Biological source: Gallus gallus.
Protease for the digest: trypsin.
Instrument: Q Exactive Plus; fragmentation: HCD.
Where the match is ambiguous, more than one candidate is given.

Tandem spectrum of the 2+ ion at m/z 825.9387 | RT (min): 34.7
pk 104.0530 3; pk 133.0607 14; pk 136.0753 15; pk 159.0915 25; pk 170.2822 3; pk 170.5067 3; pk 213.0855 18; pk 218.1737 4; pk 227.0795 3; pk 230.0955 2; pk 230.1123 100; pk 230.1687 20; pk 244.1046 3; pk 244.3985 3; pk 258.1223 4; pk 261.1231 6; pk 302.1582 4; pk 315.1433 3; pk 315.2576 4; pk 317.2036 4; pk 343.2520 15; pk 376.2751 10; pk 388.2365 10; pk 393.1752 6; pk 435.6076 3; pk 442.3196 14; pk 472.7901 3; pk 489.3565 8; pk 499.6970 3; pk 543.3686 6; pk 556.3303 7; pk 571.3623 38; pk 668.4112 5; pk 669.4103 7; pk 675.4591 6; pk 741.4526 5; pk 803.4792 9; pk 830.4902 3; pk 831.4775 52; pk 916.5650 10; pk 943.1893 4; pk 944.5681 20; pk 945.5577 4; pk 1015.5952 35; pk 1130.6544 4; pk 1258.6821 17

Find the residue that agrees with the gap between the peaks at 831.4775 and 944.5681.
With a residue mass of 113.0841, leucine or isoleucine (L/I) matches the gap of 113.0906.

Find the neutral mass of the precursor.
Neutral mass: 1649.863 Da; formula: (m/z − 1.00728) × 2.

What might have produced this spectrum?
[+229.1629]-IVEPYIAWGYPN (very high, 99%)

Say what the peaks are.
133.06: y1 | 230.11: y2 | 393.18: y3 | 343.25: b1 | 442.32: b2 | 571.36: b3 | 668.41: b4 | 831.48: b5 | 944.57: b6 | 1015.60: b7 | 213.09: y2-NH3 | 315.26: a1 | 543.37: a3 | 803.48: a5 | 916.57: a6 | 244.10: int WG | 258.12: int AW | 261.12: int PY | 315.14: int AWG | 136.08: immonium Y | 159.09: immonium W | 230.17: tag ion

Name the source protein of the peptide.
Large ribosomal subunit protein uL30 (RPL7, Q5ZJ56), residues 133 to 144.

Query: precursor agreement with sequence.
That is an error of -1.7 ppm, since the calculated m/z is 825.9401.